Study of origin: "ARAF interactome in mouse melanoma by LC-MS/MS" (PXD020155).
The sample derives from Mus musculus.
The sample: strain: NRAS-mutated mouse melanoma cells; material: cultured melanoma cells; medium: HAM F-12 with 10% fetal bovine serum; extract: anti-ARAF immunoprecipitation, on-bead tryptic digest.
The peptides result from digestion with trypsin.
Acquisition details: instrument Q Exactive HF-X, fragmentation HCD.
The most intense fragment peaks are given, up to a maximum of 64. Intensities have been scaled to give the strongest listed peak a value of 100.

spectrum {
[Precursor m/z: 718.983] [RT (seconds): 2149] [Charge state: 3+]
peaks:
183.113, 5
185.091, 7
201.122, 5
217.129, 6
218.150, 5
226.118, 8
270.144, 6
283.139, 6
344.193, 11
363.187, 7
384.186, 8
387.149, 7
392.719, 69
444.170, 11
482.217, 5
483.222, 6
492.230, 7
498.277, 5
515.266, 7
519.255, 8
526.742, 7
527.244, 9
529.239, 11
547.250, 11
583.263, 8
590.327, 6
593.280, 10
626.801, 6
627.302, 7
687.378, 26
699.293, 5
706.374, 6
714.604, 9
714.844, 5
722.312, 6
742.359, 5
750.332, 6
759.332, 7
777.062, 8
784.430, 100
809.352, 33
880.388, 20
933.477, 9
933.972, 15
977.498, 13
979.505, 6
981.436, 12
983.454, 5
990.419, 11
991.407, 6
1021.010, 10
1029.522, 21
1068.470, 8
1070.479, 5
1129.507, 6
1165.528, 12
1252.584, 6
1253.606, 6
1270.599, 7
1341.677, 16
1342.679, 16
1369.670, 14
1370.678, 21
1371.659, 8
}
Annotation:
y3: 363.187
y4: 492.230
y5: 593.280
y6: 722.312
y7: 809.352
y8: 880.388
y9: 981.436
y10: 1068.470
y11: 1165.528
y11++: 583.263
b5: 384.186
b6: 547.250
b11: 990.419
y9-H2O++: 482.217
b6-H2O: 529.239
a6: 519.255
internal GPA: 226.118
internal GGPA: 283.139
internal PSSD: 387.149
Leading candidate: TGGPAYGPSSDPSTASETESEK (confidence 0.99)
Modified residues: none
Molecular formula: C88H135N23O40
Calculated mass: 2153.9237 Da
Intensity explained: 27%
Bond coverage: 11 of 21
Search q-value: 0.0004
Protein match: RNA-binding protein FXR2 (Fxr2, Q9WVR4)
Position in protein: 440-461
Organism: Mus musculus
Residues the ladder does not order: T1-A5, G7-D11, S20-K22